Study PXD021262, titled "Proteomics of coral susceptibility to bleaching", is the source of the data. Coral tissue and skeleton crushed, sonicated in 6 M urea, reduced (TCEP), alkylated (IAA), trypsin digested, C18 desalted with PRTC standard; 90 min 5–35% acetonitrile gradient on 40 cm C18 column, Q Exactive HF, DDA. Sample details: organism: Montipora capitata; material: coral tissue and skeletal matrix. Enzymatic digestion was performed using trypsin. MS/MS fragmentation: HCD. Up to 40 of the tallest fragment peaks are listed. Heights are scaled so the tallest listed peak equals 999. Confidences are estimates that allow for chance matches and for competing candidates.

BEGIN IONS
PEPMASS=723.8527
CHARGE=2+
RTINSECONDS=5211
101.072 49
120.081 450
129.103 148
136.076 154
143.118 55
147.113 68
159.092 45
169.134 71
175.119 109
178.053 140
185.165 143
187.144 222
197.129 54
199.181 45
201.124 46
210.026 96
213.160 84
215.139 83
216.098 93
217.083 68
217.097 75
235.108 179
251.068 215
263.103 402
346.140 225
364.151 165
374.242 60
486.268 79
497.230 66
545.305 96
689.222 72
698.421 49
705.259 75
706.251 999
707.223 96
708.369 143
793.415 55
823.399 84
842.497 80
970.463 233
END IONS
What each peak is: 147.11 [y1] | 374.24 [y3] | 545.31 [y5] | 708.37 [y6] | 823.40 [y7] | 970.46 [y8] | 263.10 [b2] | 364.15 [b3] | 129.10 [y1-18] | 346.14 [b3-18] | 235.11 [a2] | 120.08 [imm F] | 136.08 [imm Y]
Suggested sequence: FDTIFDYGNNLK
Confidence: near certain, 99%
Could also be: -
Mods: none
Cleavages seen: 8 of 11
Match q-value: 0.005
Precursor neutral mass: 1445.691 Da
Order taken from the database: F1-D2, G8-N9, N10-L11